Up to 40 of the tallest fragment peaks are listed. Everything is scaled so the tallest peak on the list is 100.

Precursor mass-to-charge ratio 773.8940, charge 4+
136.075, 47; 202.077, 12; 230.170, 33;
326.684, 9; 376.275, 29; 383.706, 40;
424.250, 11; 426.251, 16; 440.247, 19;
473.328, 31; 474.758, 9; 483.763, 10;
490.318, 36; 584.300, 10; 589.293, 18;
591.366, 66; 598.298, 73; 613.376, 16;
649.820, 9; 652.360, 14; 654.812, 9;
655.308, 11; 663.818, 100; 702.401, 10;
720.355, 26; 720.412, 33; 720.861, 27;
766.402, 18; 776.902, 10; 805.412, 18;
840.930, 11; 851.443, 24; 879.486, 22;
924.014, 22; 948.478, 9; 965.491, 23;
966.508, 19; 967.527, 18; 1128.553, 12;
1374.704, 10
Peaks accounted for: 376.28 (y1); 490.32 (y2); 591.37 (y3); 720.41 (y4); 851.44 (y5); 965.49 (y6); 1128.55 (y7); 424.25 (b2); 652.36 (b4); 326.68 (b4++); 766.40 (b5); 383.71 (b5++); 879.49 (b6); 440.25 (b6++); 483.76 (b7++); 598.30 (b9++); 663.82 (b10++); 720.36 (b11++); 776.90 (b12++); 805.41 (b13++); 840.93 (b14++); 702.40 (y4-H2O); 474.76 (b7-H2O++); 589.29 (b9-H2O++); 654.81 (b10-H2O++); 655.31 (b10-NH3++); 136.08 (imm Y); 230.17 (intact tag); 720.86 (b11++ 13C)
Peptide: (tmt)-GHLDNISNN(deam)MLIGAVNAYNMETNK(tmt) (confidence 65%); or (tmt)-GHLDNISN(deam)NMLIGAVNAYNMETNK(tmt) (confidence 35%)
Precursor neutral mass: 3091.547 Da

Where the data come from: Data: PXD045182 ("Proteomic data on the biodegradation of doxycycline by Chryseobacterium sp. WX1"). In terms of species, the sample is from Chryseobacterium sp. P567. Conditions of this sample: strain: WX1; material: cells; time: 24 h; medium: doxycycline degradation medium. The proteins had been digested by trypsin. Spectra from Orbitrap Exploris 480, fragmentation method HCD.